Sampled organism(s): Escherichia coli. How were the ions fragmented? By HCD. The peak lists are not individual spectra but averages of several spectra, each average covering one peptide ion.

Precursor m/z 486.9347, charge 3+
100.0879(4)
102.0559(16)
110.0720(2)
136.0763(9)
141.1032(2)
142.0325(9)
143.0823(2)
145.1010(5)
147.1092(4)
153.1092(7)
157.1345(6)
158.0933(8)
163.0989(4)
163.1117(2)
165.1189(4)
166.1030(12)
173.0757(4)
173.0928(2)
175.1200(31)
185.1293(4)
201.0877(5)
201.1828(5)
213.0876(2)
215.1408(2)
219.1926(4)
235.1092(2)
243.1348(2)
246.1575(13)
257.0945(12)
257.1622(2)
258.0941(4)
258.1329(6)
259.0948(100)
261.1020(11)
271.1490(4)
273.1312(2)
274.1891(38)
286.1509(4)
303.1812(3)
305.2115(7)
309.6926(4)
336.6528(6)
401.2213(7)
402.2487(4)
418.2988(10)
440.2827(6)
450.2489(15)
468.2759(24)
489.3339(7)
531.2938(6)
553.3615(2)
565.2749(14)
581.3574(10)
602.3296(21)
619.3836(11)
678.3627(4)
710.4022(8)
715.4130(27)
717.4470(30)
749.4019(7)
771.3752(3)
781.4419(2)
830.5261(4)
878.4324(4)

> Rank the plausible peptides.
[+304.2054]-YLEALDFQR [very strong]

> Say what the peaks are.
102.0559 [imm E], 136.0763 [imm Y], 158.0933 [y1-NH3], 175.1200 [y1], 286.1509 [y2-NH3], 303.1812 [y2], 305.2115 [intact tag], 440.2827 [a1], 450.2489 [y3], 468.2759 [b1], 553.3615 [a2], 565.2749 [y4], 581.3574 [b2], 678.3627 [y5], 710.4022 [b3], 749.4019 [y6], 781.4419 [b4], 878.4324 [y7]

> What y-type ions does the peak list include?
y1, y2, y3, y4, y5, y6 and y7.

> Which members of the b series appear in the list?
b1, b2, b3 and b4.

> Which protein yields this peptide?
Hydrogenase-1 large chain (hyaB, P0ACD8), residues 206 to 214.

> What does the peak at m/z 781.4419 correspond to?
What appears at m/z 781.4419 is b4, namely the first 4 residues (YLEA), charge 1+.